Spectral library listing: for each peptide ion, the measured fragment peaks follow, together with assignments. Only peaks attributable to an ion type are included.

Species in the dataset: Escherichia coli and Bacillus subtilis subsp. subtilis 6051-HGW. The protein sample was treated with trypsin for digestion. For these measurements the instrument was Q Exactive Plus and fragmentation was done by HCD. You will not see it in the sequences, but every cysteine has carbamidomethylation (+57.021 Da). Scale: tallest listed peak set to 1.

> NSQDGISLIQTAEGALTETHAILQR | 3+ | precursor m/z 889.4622
202.082|0.193 b2
244.093|0.161 QD internal
303.178|0.148 y2
312.131|0.135 b3-H2O
313.112|0.143 b3-NH3
330.139|0.159 b3
416.262|0.394 y3
529.346|0.207 y4
598.253|0.117 b6-NH3
600.382|0.237 y5
737.443|0.213 y6
755.403|0.107 y14++
805.927|0.169 y15++
806.430|0.255 y15++ iso1
838.487|0.233 y7
861.450|0.383 y16-NH3++
869.954|0.206 y16++
870.456|0.342 y16++ iso1
926.497|0.200 y17++
927.003|0.436 y17++ iso1
967.532|0.172 y8
983.039|0.131 y18++
983.541|0.259 y18++ iso1
1018.055|0.156 y19-NH3++
1026.560|0.439 y19++
1027.057|1.000 y19++ iso1
1068.578|0.517 y9
1111.605|0.138 y21++
1112.110|0.276 y21++ iso1
1181.666|0.291 y10
1309.722|0.375 y12
1438.763|0.243 y13
1439.760|0.288 y13 iso1
1509.796|0.164 y14
1510.804|0.207 y14 iso1
1610.853|0.194 y15
Match probability: 99%

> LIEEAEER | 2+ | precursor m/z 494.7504
86.097|1.000 imm. L/I
175.119|0.341 y1
199.180|0.778 a2
227.176|0.135 b2
304.159|0.070 y2
504.246|0.063 y4
633.280|0.094 y5
762.325|0.546 y6
Match probability: 99%